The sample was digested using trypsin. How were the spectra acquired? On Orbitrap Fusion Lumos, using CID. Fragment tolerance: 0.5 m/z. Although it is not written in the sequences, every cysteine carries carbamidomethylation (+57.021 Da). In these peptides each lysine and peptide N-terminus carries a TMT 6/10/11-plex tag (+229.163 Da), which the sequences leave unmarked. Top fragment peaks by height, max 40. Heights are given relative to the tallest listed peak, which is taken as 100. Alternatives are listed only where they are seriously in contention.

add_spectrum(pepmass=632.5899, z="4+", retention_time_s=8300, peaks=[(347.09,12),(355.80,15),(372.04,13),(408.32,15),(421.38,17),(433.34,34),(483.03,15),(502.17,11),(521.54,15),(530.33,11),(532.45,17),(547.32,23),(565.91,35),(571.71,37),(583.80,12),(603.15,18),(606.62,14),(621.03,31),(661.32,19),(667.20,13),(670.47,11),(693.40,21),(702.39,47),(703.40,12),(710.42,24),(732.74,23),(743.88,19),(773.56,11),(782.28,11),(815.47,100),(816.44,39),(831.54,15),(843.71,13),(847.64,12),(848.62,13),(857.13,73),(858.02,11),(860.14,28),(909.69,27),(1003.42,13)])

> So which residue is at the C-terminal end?
Lysine (K)

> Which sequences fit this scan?
  DMIILPEM(+15.99)VGSMVGVYNGK [85%]
  DMIILPEMVGSM(+15.99)VGVYNGK [15%]

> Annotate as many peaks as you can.
  815.47 b5
  857.13 y14 2+
  702.39 b4
  816.44 b5 iso1
  433.34 y2
  621.03 y10 2+
  860.14 b14 2+
  909.69 b15 2+
  710.42 y4
  547.32 y3
  693.40 y4-NH3
  743.88 y12 2+
  355.80 y4 2+
  831.54 b13 2+
  703.40 b4 iso1
  530.33 y3-NH3
  670.47 y11 2+

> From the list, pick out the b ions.
b4, b5, b13, b14 and b15.

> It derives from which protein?
Small ribosomal subunit protein uS19 (RPS15, P62841), residues 82 to 100.

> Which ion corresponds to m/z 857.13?
m/z 857.13 is due to y14 2+, that is, the last 14 residues (PEMVGSMVGVYNGK), charge 2+.